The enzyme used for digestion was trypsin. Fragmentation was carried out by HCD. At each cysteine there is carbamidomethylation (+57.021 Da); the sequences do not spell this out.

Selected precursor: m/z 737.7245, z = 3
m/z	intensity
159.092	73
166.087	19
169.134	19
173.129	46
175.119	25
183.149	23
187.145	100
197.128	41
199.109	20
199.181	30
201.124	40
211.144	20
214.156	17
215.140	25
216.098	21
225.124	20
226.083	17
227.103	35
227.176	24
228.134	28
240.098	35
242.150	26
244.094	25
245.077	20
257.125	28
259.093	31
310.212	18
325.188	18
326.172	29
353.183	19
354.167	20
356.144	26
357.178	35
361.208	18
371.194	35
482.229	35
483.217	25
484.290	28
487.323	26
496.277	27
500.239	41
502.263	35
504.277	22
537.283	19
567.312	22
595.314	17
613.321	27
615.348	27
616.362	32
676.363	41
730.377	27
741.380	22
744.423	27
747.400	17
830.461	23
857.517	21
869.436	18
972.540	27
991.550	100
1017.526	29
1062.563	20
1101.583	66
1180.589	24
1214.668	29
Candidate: QIEELQQQIEDLQENLLK, probability 99%
Mods: none
Elemental formula: C95H159N25O35
Theoretical neutral mass: 2210.1430 Da
Error: +3.9 ppm
Matched intensity: 36%
Backbone bonds with an ion: 14 of 17
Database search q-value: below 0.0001
Neutral mass: 2210.152 Da
What each peak is:
187.145	y3(2+)
214.156	a2
225.124	b2-NH3
242.150	b2
353.183	b3-H2O
354.167	b3-NH3
357.178	int. DLQ
371.194	b3
482.229	b4-H2O
483.217	b4-NH3
487.323	y4
500.239	b4
595.314	b5-H2O
613.321	b5
616.362	y5
741.380	b6
744.423	y6
857.517	y7
869.436	b7
972.540	y8
1101.583	y9
1214.668	y10